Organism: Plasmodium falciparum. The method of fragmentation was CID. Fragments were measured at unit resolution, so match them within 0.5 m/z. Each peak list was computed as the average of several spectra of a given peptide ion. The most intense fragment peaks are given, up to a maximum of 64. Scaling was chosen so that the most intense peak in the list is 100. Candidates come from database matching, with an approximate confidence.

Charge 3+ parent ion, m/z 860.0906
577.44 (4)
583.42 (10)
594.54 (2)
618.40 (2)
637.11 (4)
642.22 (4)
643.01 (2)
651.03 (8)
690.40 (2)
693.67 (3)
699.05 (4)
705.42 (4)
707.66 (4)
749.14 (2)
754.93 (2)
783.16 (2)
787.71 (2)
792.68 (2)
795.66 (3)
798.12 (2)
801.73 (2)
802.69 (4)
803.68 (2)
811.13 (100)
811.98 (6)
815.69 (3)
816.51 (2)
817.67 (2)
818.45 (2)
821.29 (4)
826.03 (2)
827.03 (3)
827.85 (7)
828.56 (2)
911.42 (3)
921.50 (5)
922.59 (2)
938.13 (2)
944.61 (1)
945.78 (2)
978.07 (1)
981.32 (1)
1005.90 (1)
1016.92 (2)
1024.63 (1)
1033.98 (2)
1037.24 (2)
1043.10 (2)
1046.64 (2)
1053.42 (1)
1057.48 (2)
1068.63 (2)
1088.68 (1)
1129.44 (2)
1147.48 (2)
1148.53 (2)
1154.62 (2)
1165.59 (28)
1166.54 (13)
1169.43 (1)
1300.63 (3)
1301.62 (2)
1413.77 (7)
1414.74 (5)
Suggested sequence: FHGDLNNILEFIPFSESTDLNR (99%)
Monoisotopic mass: 2577.2500 Da
Share of listed intensity explained: 63%
Backbone bonds with an ion: 7 of 21
Interpreted peaks:
  577.44 b10 2+
  583.42 y10 2+
  651.03 b11 2+
  705.42 y6
  811.13 y21 3+
  911.42 b8
  921.50 y8
  922.59 y8 isotope
  1165.59 y10
  1166.54 y10 isotope
  1300.63 b11
  1301.62 b11 isotope
  1413.77 b12
  1414.74 b12 isotope